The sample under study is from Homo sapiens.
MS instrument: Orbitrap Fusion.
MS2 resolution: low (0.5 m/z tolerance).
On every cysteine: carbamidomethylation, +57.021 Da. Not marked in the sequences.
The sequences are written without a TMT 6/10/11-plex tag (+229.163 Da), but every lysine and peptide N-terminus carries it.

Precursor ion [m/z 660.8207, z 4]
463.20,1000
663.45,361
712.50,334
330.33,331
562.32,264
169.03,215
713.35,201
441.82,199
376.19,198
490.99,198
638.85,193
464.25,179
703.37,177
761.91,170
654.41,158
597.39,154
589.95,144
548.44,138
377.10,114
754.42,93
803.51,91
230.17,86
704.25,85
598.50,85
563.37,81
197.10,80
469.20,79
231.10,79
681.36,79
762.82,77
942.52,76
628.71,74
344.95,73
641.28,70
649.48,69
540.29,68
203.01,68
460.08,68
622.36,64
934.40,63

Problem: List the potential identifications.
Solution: AVS(ph)M(ox)HEVNTEVTENDPVSK
How sure: 99%

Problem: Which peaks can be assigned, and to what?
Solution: 463.20 = y2; 663.45 = b10-98^2+; 712.50 = b10^2+; 330.33 = y4^2+; 562.32 = y3; 441.82 = b6-98^2+; 376.19 = y1; 490.99 = b6^2+ or b7-98^2+; 638.85 = b9-18^2+; 464.25 = y2 isotope; 703.37 = b10-18^2+; 761.91 = b11^2+; 597.39 = b8^2+; 548.44 = b8-98^2+; 803.51 = b12-18^2+; 563.37 = y3 isotope; 469.20 = b3-98; 942.52 = b15-98^2+; 641.28 = y4-18; 540.29 = b7^2+; 934.40 = b14^2+

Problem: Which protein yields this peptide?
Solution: Sodium/calcium exchanger 1 (SLC8A1, P32418), residues 390 to 408.

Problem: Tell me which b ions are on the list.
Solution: b7, b8, b10, b11 and b14.

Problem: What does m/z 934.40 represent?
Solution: It is b14^2+ at m/z 934.40: the first 14 residues (AVSMHEVNTEVTEN), charge 2+.

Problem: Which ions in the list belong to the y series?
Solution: y1, y2, y3 and y4.